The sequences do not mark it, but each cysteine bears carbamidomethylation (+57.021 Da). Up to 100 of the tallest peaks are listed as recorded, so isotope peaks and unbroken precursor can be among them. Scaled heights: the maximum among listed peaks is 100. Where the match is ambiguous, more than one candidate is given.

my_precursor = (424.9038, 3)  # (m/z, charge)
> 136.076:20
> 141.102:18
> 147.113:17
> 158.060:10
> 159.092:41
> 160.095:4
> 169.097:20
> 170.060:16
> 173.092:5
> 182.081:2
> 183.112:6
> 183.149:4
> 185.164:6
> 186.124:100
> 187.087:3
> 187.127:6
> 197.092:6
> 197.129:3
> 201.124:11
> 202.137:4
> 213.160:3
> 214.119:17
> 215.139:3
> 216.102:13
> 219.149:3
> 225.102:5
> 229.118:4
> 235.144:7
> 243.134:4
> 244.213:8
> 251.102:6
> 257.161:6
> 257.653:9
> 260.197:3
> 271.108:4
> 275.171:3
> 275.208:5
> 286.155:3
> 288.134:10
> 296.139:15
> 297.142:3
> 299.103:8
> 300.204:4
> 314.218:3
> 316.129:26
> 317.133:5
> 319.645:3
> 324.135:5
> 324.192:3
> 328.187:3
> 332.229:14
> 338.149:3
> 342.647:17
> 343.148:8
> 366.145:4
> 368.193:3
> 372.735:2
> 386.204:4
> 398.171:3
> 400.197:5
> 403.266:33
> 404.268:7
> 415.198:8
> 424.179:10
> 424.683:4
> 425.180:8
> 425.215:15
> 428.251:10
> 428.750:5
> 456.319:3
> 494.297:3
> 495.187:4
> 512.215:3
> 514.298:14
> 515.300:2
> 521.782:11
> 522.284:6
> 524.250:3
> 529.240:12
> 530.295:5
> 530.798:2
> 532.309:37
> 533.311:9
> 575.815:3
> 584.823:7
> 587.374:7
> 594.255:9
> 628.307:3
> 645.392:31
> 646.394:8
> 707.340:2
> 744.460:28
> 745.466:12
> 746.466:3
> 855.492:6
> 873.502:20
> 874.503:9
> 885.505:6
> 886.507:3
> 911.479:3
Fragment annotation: y(1) +K 147.113, y(2) +K 275.208, y(3) +G 332.229, y(4) +A 403.266, y(4)++ 202.137, y(5) +E 532.309, y(6) +I 645.392, y(7) +V 744.460, y(7)++ 372.735, y(8) +E 873.502, y(9)++ +W 530.295, b(2) +NV 214.119, b(3) +W 400.197, b(4) +E 529.240, b(5) +V 628.307, y(3)-H2O 314.218, y(5)-H2O 514.298, y(5)-H2O++ 257.653, y(8)-H2O 855.492, y(8)-H2O++ 428.251, y(9)-NH3++ 521.782, b(2)-NH3 197.092, b(4)-NH3 512.215, a(2) 186.124, VI-CO internal 185.164, EV-CO internal 201.124, VI internal 213.160, IE-CO internal 215.139, EV internal 229.118, IE internal 243.134, AGK internal 257.161, VW internal 286.155, WE-CO internal 288.134, WE internal 316.129, EAGK internal 386.204, VWE internal 415.198, imm W 159.092, imm W isotope 160.095, a(2) isotope 187.127, WE internal isotope 317.133, y(4) isotope 404.268, y(8)-H2O++ isotope 428.750, y(5)-H2O isotope 515.300, y(9)-NH3++ isotope 522.284, y(9)++ isotope 530.798, y(5) isotope 533.311, y(6) isotope 646.394, y(7) isotope 745.466, y(7) 2nd isotope 746.466, y(8) isotope 874.503
Peptide: NVWEVIEAGKK (near certain, 99%)
Mods: none
Formula: C58H93N15O17
Cleavages seen: 9 of 10
Measured neutral mass: 1271.690 Da

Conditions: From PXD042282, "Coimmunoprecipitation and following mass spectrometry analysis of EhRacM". The specimen is from Entamoeba histolytica HM-1:IMSS. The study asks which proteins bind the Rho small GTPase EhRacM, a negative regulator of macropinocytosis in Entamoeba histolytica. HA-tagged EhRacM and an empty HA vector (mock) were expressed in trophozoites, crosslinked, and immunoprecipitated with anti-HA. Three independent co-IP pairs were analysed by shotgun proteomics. Conditions of this sample: strain: HM-1:IMSS; material: trophozoites; genotype: empty vector (pEhEx-HA mock); treatment: DSP crosslinking; medium: BIS medium; extract: anti-HA co-immunoprecipitation eluate. Proteins were subjected to digestion with trypsin. Acquisition was done on Orbitrap Fusion Lumos.